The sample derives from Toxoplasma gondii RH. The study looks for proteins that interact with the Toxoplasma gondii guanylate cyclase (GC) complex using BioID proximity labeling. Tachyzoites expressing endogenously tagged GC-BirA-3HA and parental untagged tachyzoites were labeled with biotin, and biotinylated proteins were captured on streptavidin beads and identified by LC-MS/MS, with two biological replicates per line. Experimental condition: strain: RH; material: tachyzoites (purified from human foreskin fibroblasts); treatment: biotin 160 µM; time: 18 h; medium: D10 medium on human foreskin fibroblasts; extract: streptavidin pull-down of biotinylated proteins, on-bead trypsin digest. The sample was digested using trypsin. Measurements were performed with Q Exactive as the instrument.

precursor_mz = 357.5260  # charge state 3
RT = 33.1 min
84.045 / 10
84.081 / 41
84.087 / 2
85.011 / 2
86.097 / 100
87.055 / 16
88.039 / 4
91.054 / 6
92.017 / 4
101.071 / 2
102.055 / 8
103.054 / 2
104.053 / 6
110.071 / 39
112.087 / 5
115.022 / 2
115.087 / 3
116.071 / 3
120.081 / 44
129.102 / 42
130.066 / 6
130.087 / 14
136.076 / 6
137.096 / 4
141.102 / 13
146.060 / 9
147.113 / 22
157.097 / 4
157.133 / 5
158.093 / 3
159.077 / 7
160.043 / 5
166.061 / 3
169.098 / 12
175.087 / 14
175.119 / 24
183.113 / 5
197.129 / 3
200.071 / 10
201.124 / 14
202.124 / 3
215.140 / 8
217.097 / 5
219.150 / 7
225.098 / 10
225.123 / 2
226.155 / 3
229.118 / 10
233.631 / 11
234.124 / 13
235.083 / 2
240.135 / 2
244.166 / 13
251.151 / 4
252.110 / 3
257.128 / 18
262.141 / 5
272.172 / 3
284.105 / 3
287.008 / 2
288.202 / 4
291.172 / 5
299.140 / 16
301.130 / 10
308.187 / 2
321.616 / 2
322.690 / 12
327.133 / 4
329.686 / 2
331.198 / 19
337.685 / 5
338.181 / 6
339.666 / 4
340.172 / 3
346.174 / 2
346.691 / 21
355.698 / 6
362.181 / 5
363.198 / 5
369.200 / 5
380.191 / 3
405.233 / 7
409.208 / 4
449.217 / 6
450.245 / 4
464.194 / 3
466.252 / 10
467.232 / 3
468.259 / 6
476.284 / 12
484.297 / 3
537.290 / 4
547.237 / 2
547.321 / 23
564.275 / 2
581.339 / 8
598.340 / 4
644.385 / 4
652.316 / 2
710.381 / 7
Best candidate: NFVELHSPK 99%
Chemical formula: C49H75N13O14
Precursor mass error: +0.5 ppm
Explained intensity: 52%
Protein: aspartate--tRNA ligase (BN1205_046930, V4ZGI5)
Position in protein: 482-490
Species: Toxoplasma gondii
Measured neutral mass: 1069.556 Da
Peak annotations: {"84.045": "imm. E-H2O", "84.081": "imm. K-NH3", "86.097": "imm. L/I", "87.055": "a1", "102.055": "imm. E", "110.071": "imm. H", "120.081": "imm. F", "129.102": "y1-H2O", "130.087": "y1-NH3", "147.113": "y1", "157.097": "y3-H2O(2+)", "226.155": "y2-H2O", "234.124": "a2", "244.166": "y2", "291.172": "y5(2+)", "331.198": "y3", "338.181": "int. LHS", "346.691": "y6-H2O(2+)", "355.698": "y6(2+)", "362.181": "b6-NH3(2+)", "380.191": "int. ELH", "405.233": "y7(2+)", "450.245": "y4-H2O", "468.259": "y4", "581.339": "y5", "710.381": "y6"}